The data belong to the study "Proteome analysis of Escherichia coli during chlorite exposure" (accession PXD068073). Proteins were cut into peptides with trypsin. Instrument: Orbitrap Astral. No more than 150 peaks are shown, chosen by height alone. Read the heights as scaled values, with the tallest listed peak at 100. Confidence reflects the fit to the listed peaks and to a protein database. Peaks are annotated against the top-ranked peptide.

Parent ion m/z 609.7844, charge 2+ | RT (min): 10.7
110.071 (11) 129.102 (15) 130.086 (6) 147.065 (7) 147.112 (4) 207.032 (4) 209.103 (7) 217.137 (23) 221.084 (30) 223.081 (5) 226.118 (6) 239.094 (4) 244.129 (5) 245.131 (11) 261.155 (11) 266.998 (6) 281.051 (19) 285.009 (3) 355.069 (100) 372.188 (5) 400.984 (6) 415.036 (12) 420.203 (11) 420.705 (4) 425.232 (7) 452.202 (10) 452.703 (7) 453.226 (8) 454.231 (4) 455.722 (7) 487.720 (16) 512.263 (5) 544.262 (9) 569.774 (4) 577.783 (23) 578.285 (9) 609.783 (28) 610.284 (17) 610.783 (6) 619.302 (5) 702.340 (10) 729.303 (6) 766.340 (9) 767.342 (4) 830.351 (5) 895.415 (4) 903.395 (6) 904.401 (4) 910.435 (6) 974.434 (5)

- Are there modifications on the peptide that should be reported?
  Yes, report oxidation on M5.

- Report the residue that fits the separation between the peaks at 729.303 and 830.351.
  The peaks are 101.048 apart, matching threonine (T) with residue mass 101.048.

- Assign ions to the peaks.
  parent++ at 609.783 | parent-CH4SO++ at 577.783 | a2 at 217.137 | parent++ isotope at 610.284 | y8++ at 487.720 | y1-H2O at 129.102 | y7-CH4SO++ at 420.203 | b2 at 245.131 | imm(H) at 110.071 | y2 at 261.155 | y7++ at 452.202 | y6-CH4SO at 702.340 | parent-CH4SO++ isotope at 578.285 | y6 at 766.340 | y9++ at 544.262 | b4 at 453.226 | y7++ isotope at 452.703 | y8-CH4SO++ at 455.722 | a4 at 425.232 | y1-NH3 at 130.086 | b6 at 729.303 | y8-CH4SO at 910.435 | y7 at 903.395 | parent++ 2nd isotope at 610.783 | b7 at 830.351 | y9-CH4SO++ at 512.263 | y2-NH3 at 244.129 | y8 at 974.434 | y3-NH3 at 372.188 | y5 at 619.302 | y7-CH4SO++ isotope at 420.705 | y1 at 147.112 | b4 isotope at 454.231 | y7 isotope at 904.401 | y6 isotope at 767.342

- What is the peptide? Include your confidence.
  MLAHM(ox)ETQNK - secure

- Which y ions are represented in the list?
  y1, y2, y5, y6, y7, y8 and y9.